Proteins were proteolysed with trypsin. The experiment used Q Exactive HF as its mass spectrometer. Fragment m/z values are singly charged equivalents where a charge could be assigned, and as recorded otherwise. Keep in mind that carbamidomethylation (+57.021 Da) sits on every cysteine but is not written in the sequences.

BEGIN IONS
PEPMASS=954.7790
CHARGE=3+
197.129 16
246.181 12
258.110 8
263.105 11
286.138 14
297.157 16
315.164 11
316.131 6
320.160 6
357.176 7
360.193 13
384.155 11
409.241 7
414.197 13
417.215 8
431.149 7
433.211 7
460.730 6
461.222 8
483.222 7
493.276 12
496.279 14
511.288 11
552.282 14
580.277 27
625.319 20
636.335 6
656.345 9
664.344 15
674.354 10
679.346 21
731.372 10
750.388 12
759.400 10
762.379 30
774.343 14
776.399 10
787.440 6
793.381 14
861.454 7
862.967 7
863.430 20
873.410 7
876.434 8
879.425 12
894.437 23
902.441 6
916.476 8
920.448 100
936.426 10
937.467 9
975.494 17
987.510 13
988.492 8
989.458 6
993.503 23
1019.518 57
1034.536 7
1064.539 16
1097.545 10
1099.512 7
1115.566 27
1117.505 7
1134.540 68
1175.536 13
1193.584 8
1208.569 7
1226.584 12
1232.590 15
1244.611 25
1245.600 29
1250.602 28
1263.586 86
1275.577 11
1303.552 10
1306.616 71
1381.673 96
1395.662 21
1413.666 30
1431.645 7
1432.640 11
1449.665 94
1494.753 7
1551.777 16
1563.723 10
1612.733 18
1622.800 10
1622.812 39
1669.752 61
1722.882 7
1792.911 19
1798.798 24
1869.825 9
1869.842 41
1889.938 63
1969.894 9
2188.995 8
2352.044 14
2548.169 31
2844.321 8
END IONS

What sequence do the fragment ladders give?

In neutral form, the 3+ precursor at m/z 954.7790 has a mass of 2861.315 Da.

y series, C-terminal residue first, counted from water plus a proton (19.018):
y2 246.181: +227.163 = a gap (could be K + V, in either order)
y3 409.241: +163.060 = Y
y4 496.279: +87.038 = S
y5 625.319: +129.040 = E
y6 762.379: +137.060 = H
y7 863.430: +101.051 = T
y8 920.448: +57.018 = G
y9 1019.518: +99.070 = V
y10 1134.540: +115.022 = D
y11 1263.586: +129.046 = E
y12 1449.665: +186.079 = W
y13 1612.733: +163.068 = Y
y14 1669.752: +57.019 = G
y15 1798.798: +129.046 = E
y16 1869.825: +71.027 = A
y(n) 2188.995: +319.170 = a gap (could be R + Y, in either order)
y(n) 2352.044: +163.049 = Y
y(n) 2548.169: +196.125 = a gap (could be P + V, in either order)
Delta (MH+ - last y): 314.15 = a gap (could be Q + W, in either order)

b series from the N-terminal end, starting value H+ (1.007):
b(n) 315.164: +314.157 = a gap (could be K + W, or Q + W, in either order)
b(n) 511.288: +196.124 = a gap (could be P + V, in either order)
b(n) 674.354: +163.066 = Y
b(n) 731.372: +57.018 = G
b(n) 894.437: +163.065 = Y
b(n) 993.503: +99.066 = V
b(n) 1064.539: +71.036 = A
b(n) 1193.584: +129.045 = E
b(n) 1250.602: +57.018 = G
b(n) 1413.666: +163.064 = Y

Reading, N- to C-terminus: <gap 314.157><gap 196.124>YGYVAEGYWEDVGTHESY<gap 227.163> (unresolved stretches are given as masses).

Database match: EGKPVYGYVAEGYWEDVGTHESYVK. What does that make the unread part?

The gap of 314.157 is EGK, calculated 314.159.
The gap of 196.124 is PV, calculated 196.121.
The gap of 227.163 is VK, calculated 227.163.
The whole peptide comes to 2861.318 Da, against 2861.315 measured.

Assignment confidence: 99%
Peak identities:
internal-PV	197.129
y2	246.181
internal-AEG	258.110
b3-H2O	297.157
b3	315.164
internal-WE	316.131
internal-VYG	320.160
internal-VAEG	357.176
internal-PVY	360.193
internal-YGY	384.155
y3	409.241
internal-PVYG	417.215
y8^2	460.730
internal-VYGY	483.222
b5-H2O	493.276
y4	496.279
b5	511.288
internal-PVYGY	580.277
y5	625.319
b6-H2O	656.345
b6	674.354
internal-PVYGYV	679.346
b7	731.372
y6	762.379
y7	863.430
b8-H2O	876.434
b8	894.437
y8-H2O	902.441
y8	920.448
b9-H2O	975.494
b9	993.503
y9	1019.518
b10	1064.539
y10-NH3	1117.505
y10	1134.540
b21-NH3^2	1175.536
b11	1193.584
b12-H2O	1232.590
b12	1250.602
y11	1263.586
b13-H2O	1395.662
b13	1413.666
y12-H2O	1431.645
y12-NH3	1432.640
y12	1449.665
y13	1612.733
y14	1669.752
y15	1798.798
y16	1869.825
y19	2188.995
y20	2352.044
y22	2548.169